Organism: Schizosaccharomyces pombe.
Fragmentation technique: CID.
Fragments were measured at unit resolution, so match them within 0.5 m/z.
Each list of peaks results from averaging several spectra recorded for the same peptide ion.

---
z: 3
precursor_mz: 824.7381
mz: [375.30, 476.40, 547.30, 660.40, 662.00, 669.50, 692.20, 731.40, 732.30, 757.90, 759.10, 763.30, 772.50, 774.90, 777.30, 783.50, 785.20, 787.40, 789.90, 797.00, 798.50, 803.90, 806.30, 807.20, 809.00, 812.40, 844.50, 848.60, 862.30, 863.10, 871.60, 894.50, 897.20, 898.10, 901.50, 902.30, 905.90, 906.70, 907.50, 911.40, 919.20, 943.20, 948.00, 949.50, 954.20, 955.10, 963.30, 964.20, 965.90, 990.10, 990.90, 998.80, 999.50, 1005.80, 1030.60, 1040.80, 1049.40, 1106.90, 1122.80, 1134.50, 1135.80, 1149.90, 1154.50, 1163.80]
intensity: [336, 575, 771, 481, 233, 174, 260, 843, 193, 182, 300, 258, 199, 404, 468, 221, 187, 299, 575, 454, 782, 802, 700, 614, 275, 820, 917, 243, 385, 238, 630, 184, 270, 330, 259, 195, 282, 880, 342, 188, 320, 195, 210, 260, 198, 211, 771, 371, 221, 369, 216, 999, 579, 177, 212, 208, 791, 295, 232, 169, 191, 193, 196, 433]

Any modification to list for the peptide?
Yes. Reportable: carbamidomethylation on C12 and oxidation on M13.

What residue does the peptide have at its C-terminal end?
Lysine [K].

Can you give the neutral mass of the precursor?
The neutral mass is 2471.192 Da, from (m/z − 1.00728) × 3.

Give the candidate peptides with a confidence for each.
QTGFDLSVASEC(+57.02)M(+15.99)SVLALATDLK, 99%

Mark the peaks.
375.30 (y3+); 476.40 (y4+); 547.30 (y5+); 660.40 (y6+); 669.50 (y12++); 731.40 (y7+); 777.30 (y14++); 844.50 (y8+); 862.30 (y16++ or b16-H2O++); 871.60 (b16++); 901.50 (b9-H2O+); 905.90 (y17++); 963.30 (b18++); 990.10 (b19-H2O++); 998.80 (b19++); 1030.60 (y10+); 1049.40 (b20++); 1106.90 (b21++); 1154.50 (b22-H2O++); 1163.80 (b22++)